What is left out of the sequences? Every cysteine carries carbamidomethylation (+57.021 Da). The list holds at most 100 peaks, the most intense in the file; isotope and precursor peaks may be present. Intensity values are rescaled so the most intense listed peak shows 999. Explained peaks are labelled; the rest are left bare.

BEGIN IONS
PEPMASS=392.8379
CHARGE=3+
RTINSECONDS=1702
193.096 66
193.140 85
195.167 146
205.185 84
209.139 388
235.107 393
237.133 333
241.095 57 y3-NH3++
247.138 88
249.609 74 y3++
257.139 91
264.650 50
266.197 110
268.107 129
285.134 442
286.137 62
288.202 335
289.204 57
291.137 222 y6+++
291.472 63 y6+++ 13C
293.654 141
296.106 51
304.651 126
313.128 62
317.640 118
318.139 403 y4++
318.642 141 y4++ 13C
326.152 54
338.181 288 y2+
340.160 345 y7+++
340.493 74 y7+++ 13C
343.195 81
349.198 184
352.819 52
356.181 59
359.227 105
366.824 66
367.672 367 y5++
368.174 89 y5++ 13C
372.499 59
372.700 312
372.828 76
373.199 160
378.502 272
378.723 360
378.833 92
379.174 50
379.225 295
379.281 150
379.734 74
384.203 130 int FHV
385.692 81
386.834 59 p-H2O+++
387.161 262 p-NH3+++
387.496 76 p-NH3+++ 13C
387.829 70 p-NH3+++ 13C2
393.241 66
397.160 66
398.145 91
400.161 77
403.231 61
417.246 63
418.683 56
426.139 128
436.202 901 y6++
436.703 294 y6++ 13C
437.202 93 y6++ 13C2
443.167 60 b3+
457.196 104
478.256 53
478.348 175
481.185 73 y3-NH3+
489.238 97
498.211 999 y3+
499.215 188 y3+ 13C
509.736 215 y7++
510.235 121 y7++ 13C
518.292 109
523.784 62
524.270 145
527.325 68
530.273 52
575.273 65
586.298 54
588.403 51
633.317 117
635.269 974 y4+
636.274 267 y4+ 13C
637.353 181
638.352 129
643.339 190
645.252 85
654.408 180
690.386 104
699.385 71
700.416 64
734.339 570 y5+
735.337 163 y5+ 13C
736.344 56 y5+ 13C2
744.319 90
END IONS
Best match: (+43.01)-DFHVHCYR (99%)
Modifications: carbamylation on the N-terminus
Calculated mass: 1175.4931 Da
Error: -1.0 ppm
Explained intensity: 47%
Cleavages seen: 6 of 7
Observed mass: 1175.492 Da
Order not shown by the fragments: Y7-R8

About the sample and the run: Sample origin: Homo sapiens. Experimental condition: strain: BT-474; material: cultured breast cancer cells; extract: full proteome, hydrophilic strong anion exchange fractionation; fraction: 13. Peptides were generated by digestion with trypsin. Fragment ions were generated by HCD.